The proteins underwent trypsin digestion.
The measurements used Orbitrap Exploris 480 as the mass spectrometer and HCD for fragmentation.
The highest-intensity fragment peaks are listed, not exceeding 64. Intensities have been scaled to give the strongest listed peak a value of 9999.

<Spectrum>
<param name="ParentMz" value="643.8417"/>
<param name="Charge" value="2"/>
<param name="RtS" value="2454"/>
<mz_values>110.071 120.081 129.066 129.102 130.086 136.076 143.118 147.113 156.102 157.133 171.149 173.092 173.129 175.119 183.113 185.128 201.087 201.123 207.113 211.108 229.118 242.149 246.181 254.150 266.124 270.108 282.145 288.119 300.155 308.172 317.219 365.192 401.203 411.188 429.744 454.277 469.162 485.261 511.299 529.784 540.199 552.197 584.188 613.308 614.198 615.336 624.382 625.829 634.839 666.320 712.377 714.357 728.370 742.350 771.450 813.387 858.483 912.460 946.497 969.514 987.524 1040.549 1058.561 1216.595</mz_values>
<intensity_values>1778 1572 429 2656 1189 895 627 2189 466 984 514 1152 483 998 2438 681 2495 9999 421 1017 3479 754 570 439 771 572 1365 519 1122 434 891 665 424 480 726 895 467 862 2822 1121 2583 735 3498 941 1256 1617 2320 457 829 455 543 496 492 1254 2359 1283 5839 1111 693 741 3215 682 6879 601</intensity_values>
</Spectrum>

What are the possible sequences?
EVAESFLGHAVK (confident)

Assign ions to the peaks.
110.071 is immonium H, 120.081 is immonium F, 129.102 is y(1)-H2O, 130.086 is y(1)-NH3, 147.113 is y(1), 173.092 is internal AE-CO, 201.087 is internal AE, 201.123 is a(2), 211.108 is b(2)-H2O, 229.118 is b(2), 246.181 is y(2), 266.124 is internal GHA, 270.108 is internal AES-H2O, 282.145 is b(3)-H2O, 288.119 is internal AES, 300.155 is b(3), 308.172 is internal LGH, 317.219 is y(3), 365.192 is internal GHAV, 411.188 is b(4)-H2O, 429.744 is y(8)++, 454.277 is y(4), 485.261 is y(9)-H2O++, 511.299 is y(5), 529.784 is y(10)++, 624.382 is y(6), 634.839 is prec-H2O++, 771.450 is y(7), 858.483 is y(8), 969.514 is y(9)-H2O, 987.524 is y(9), 1040.549 is y(10)-H2O, 1058.561 is y(10)